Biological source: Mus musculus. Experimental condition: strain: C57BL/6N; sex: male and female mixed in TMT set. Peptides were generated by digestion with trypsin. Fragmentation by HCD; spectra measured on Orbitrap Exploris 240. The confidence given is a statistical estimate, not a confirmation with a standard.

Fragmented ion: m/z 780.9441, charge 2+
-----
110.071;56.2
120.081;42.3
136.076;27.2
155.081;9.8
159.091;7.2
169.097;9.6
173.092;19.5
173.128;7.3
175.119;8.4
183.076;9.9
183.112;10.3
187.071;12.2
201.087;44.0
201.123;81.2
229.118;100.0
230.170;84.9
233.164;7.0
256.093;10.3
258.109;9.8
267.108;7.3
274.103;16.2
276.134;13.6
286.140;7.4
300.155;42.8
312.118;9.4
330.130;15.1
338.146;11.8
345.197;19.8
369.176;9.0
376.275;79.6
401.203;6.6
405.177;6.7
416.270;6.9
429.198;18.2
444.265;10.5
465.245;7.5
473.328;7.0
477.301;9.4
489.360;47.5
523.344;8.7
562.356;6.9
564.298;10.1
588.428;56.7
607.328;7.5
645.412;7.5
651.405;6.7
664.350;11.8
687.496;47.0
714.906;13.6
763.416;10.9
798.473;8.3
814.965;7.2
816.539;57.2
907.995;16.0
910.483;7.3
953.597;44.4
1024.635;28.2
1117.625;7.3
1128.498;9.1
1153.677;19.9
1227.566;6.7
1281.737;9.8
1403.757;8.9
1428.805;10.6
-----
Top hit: [TMT6plex]-DVYGVFQFK[TMT6plex] (0.99)
Modified residues: a TMT 6/10/11-plex tag on the N-terminus and a TMT 6/10/11-plex tag on K9; Monoisotopic mass: 1559.8754 Da; Bond coverage: 8 of 8; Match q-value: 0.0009; Protein match: Dolichyl-diphosphooligosaccharide--protein glycosyltransferase 48 kDa subunit (Ddost, O54734); Protein's organism: Mus musculus; Precursor neutral mass: 1559.874 Da
Fragment assignments:
-----
110.071;56.2 = ?
120.081;42.3 = imm(F)
136.076;27.2 = imm(Y)
155.081;9.8 = ?
159.091;7.2 = ?
169.097;9.6 = ?
173.092;19.5 = ?
173.128;7.3 = ?
175.119;8.4 = ?
183.076;9.9 = ?
183.112;10.3 = ?
187.071;12.2 = ?
201.087;44.0 = ?
201.123;81.2 = ?
229.118;100.0 = ?
230.170;84.9 = cleaved tag
233.164;7.0 = ?
256.093;10.3 = ?
258.109;9.8 = ?
267.108;7.3 = ?
274.103;16.2 = ?
276.134;13.6 = ?
286.140;7.4 = ?
300.155;42.8 = ?
312.118;9.4 = ?
330.130;15.1 = ?
338.146;11.8 = ?
345.197;19.8 = b1+
369.176;9.0 = ?
376.275;79.6 = y1+
401.203;6.6 = ?
405.177;6.7 = ?
416.270;6.9 = a2+
429.198;18.2 = ?
444.265;10.5 = b2+
465.245;7.5 = ?
473.328;7.0 = ?
477.301;9.4 = ?
489.360;47.5 = ?
523.344;8.7 = y2+
562.356;6.9 = ?
564.298;10.1 = ?
588.428;56.7 = ?
607.328;7.5 = b3+
645.412;7.5 = ?
651.405;6.7 = y3+
664.350;11.8 = b4+
687.496;47.0 = ?
714.906;13.6 = ?
763.416;10.9 = b5+
798.473;8.3 = y4+
814.965;7.2 = ?
816.539;57.2 = ?
907.995;16.0 = ?
910.483;7.3 = b6+
953.597;44.4 = ?
1024.635;28.2 = ?
1117.625;7.3 = y7+
1128.498;9.1 = ?
1153.677;19.9 = ?
1227.566;6.7 = ?
1281.737;9.8 = ?
1403.757;8.9 = ?
1428.805;10.6 = ?
-----